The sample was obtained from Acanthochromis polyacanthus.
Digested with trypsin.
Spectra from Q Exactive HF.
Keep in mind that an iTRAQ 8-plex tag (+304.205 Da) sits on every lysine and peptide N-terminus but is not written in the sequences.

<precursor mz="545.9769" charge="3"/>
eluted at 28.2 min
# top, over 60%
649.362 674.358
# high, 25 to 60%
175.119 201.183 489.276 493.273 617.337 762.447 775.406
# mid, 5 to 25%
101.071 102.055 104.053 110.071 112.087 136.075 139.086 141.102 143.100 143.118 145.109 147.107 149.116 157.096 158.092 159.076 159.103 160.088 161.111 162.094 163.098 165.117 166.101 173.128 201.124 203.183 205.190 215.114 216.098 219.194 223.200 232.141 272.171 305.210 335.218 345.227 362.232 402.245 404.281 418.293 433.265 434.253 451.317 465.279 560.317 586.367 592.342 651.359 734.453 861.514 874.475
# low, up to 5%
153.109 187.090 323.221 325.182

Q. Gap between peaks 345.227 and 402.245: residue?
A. The residue mass of glycine (G) is 57.021, which matches the gap of 57.018.

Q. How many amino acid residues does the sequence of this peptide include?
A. 15 amino acid residues.

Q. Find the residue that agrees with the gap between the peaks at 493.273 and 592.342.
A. A gap of 99.069 fits valine (V), residue mass 99.068.

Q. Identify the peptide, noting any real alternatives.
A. GMVGLVTGGASGLGR
Probability: 99%
Other possibilities: none close

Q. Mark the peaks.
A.
104.05: immonium M
112.09: immonium R-NH3
157.10: VG internal
158.09: y1-NH3+
159.08: TG internal
173.13: VT-CO internal
175.12: y1+
201.12: VT internal
215.11: y2-NH3+
216.10: TGG internal
232.14: y2+
305.21: whole tag
345.23: y3+
362.23: b1+
402.25: y4+
465.28: a2+
489.28: y5+
493.27: b2+
560.32: y6+
592.34: b3+
617.34: y7+
649.36: b4+
674.36: y8+
734.45: a5+
762.45: b5+
775.41: y9+
861.51: b6+
874.48: y10+

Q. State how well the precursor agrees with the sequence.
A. Using the theoretical m/z of 545.9766, one obtains an error of +0.5 ppm.

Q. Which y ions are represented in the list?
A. y1, y2, y3, y4, y5, y6, y7, y8, y9 and y10.

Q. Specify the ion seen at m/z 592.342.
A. The peak at m/z 592.342 is the ion b3+, which here means the first 3 residues (GMV), charge 1+.

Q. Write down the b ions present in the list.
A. b1, b2, b3, b4, b5 and b6.